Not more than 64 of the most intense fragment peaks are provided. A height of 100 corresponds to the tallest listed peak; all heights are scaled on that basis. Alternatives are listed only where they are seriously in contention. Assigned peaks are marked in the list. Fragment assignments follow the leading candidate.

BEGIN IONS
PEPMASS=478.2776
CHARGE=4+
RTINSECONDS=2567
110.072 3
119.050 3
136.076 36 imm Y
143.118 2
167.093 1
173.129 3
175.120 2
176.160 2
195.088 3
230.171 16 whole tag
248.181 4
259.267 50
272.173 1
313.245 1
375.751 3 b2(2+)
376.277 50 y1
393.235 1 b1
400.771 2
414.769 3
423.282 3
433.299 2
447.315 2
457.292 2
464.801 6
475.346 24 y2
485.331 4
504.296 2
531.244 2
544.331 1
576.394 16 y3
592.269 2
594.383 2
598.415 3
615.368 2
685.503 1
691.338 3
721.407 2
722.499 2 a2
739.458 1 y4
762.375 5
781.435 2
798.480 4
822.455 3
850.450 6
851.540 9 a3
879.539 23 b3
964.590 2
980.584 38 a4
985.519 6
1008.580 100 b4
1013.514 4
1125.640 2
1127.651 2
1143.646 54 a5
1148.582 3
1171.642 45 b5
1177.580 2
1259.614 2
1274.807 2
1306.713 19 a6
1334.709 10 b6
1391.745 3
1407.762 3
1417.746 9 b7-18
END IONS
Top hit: (+229.16)-YK(+229.16)EEYYTVK(+229.16)
Chance of being right: 99%
Also possible: none
Theoretical neutral mass: 1909.0806 Da
Mass error: +0.4 ppm
Matched intensity: 73%
Bonds covered: 8 of 8
Organism: Bacillus subtilis
Order taken from the database: none

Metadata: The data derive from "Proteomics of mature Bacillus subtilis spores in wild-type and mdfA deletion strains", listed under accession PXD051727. The specimen is from Bacillus subtilis PY79. The sample: strain: PY79; material: mature spores; extract: high pH reversed-phase peptide fraction; fraction: 4. The protein sample was treated with trypsin for digestion. Acquired on Orbitrap Fusion.